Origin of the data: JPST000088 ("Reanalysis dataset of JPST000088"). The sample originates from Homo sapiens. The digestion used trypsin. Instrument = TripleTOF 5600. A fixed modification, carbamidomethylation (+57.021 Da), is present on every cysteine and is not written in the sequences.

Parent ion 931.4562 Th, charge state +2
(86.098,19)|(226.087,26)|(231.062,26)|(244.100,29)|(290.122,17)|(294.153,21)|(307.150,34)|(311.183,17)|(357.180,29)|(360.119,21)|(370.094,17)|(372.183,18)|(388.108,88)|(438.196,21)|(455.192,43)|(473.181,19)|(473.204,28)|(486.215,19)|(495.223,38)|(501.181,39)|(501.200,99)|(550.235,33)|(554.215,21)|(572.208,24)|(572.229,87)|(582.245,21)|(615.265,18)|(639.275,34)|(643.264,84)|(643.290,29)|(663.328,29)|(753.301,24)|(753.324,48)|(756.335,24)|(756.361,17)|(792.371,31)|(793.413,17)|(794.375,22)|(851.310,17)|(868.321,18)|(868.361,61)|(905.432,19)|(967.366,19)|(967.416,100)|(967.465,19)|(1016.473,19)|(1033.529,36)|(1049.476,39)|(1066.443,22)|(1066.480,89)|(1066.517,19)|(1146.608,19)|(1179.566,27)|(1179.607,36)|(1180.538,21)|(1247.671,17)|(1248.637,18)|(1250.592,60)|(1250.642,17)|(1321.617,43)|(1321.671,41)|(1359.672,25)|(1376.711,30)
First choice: ENLEETLQLEIENCK (0.90)
PTMs: only the fixed ones; Cleavages seen: 9 of 14; From protein: Rab GTPase-binding effector protein 1 (RABEP1, Q15276); Location: 721-735; Organism: Homo sapiens; Measured neutral mass: 1860.898 Da
Peak labels:
mz,ion
307.15,y2
550.24,y4
663.33,y5
792.37,y6
905.43,y7
1146.61,y9
357.18,b3
486.22,b4
615.27,b5
290.12,y2-NH3
1016.47,y8-NH3
1359.67,y11-NH3
226.09,b2-H2O
86.10,imm(L/I)